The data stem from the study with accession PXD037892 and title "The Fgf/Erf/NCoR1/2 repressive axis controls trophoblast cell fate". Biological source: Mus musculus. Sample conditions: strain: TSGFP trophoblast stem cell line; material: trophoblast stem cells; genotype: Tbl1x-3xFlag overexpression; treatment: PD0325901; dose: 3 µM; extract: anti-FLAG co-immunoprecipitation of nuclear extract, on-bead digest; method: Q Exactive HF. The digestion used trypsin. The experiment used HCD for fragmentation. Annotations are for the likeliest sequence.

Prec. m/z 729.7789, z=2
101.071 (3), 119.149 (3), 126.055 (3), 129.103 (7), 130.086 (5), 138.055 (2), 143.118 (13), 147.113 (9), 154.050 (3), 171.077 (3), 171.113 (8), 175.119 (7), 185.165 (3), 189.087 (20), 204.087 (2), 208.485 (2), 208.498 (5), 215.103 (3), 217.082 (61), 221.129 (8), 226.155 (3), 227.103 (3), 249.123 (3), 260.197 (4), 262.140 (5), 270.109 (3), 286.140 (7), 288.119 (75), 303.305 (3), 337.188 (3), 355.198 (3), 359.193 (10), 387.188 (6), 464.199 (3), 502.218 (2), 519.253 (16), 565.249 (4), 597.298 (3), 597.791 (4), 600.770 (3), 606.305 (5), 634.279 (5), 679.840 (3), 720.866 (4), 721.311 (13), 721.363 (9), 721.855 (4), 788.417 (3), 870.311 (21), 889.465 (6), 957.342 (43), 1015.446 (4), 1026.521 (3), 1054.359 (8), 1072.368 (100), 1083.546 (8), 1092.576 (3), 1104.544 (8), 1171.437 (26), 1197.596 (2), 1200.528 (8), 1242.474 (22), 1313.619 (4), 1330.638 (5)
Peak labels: 175.12 [y1 +R]; 519.25 [y4 +SQE]; 634.28 [y5 +D]; 721.31 [y6 +S]; 870.31 [y7 +C(+45.99)]; 957.34 [y8 +S]; 1072.37 [y9 +D]; 1171.44 [y10 +V]; 1242.47 [y11 +A]; 217.08 [b2 +SE]; 288.12 [b3 +A]; 387.19 [b4 +V]; 502.22 [b5 +D]; 1054.36 [y9-H2O]; 270.11 [b3-H2O]; 189.09 [a2]; 359.19 [a4]; 143.12 [int. AV-CO]; 171.11 [int. AV]; 215.10 [int. VD]; 286.14 [int. AVD]; 101.07 [immonium Q]
Best match: SEAVDSC(+45.99)SDSQER
ID confidence: 99%
Modified residues: methylthio (MMTS) blocking on C7
Molecular formula: C53H87N17O27S2
Precursor error: +2.3 ppm
Share of listed intensity explained: 73%
Bond coverage: 9 of 12
Protein: Telomere-associated protein RIF1 (Rif1, Q6PR54)
Precursor neutral mass: 1457.543 Da
Residues the ladder does not order: S1-E2, S10-E12